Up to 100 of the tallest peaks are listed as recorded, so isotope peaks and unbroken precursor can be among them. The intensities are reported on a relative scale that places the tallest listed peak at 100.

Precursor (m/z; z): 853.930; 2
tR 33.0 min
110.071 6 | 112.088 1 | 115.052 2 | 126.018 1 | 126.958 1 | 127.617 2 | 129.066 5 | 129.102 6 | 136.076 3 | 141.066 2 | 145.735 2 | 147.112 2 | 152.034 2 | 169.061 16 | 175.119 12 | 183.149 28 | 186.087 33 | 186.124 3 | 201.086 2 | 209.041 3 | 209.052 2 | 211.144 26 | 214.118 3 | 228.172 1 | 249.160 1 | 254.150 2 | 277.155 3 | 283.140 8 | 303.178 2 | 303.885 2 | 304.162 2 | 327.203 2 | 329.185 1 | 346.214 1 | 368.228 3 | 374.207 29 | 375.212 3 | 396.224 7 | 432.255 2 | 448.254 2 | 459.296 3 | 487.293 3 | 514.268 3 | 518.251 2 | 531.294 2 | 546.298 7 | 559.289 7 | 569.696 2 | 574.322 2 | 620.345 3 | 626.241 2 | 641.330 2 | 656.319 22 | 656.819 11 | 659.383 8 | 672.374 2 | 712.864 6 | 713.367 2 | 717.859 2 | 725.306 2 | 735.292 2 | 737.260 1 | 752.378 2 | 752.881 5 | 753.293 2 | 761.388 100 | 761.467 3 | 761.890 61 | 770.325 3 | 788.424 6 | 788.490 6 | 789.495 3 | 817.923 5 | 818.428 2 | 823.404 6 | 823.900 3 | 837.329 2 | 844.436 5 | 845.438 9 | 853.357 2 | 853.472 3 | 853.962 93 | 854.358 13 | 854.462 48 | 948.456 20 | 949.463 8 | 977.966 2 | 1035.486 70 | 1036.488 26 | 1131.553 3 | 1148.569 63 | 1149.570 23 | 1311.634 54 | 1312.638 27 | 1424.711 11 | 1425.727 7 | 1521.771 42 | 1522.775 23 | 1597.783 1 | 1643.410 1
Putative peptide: GQPLYLSC(+57.02)ELNKER (0.99)
Molecular formula: C73H119N21O24S
Theoretical neutral mass: 1705.8458 Da
Bonds covered: 12 of 13
Organism: Homo sapiens
Observed mass: 1705.845 Da
Labelled peaks:
- y1, 175.119
- y2, 304.162
- y3, 432.255
- y4, 546.298
- y5, 659.383
- y6, 788.424
- y7, 948.456
- y8, 1035.486
- y8 2+, 518.251
- y9, 1148.569
- y10, 1311.634
- y10 2+, 656.319
- y11, 1424.711
- y11 2+, 712.864
- y12, 1521.771
- y12 2+, 761.388
- b2, 186.087
- b3, 283.140
- b4, 396.224
- b5, 559.289
- b6, 672.374
- y9-NH3, 1131.553
- y12-H2O 2+, 752.378
- y12-NH3 2+, 752.881
- b2-NH3, 169.061
- a4, 368.228
- a5, 531.294
- PL-CO internal, 183.149
- PL internal, 211.144
- LY-CO internal, 249.160
- LY internal, 277.155
- PLY internal, 374.207
- PLYL internal, 487.293
- PLYLS internal, 574.322
- imm R-NH3, 112.088
- imm Y, 136.076
- PLY internal isotope, 375.212
- y10 2+ isotope, 656.819
- y11 2+ isotope, 713.367
- y12 2+ isotope, 761.890
- y7 isotope, 949.463
- y8 isotope, 1036.488
- y9 isotope, 1149.570
- y10 isotope, 1312.638
- y12 isotope, 1522.775

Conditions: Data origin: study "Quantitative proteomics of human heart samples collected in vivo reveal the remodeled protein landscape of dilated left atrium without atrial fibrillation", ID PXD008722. The sample was obtained from Homo sapiens. Conditions of this sample: material: right atrium biopsy; clinical group: mitral valve regurgitation; fraction: 1. Proteolysis: trypsin. MS/MS on Q Exactive, fragmentation by HCD.